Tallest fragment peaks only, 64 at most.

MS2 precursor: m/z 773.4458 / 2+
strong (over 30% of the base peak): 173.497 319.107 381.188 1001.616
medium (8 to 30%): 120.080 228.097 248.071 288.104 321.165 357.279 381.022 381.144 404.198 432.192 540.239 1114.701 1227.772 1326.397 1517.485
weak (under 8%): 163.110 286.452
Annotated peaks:
m/z 120.08: Imm-F
m/z 248.07: b2
m/z 319.11: b3
m/z 404.20: a4
m/z 432.19: b4
m/z 1001.62: y9
m/z 1114.70: y10
Best hit: SC[+57.0215]AILPTVLVAVFR [90%]
PTMs: carbamidomethylation on C2
Theoretical neutral mass: 1544.8749 Da
Error: +1.4 ppm
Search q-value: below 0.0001
Observed mass: 1544.877 Da
Stretches of unproven order: S1-C2, P6-R14

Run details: Organism(s): Mus musculus. Protease used: trypsin. Acquisition: HCD on Orbitrap Fusion Lumos.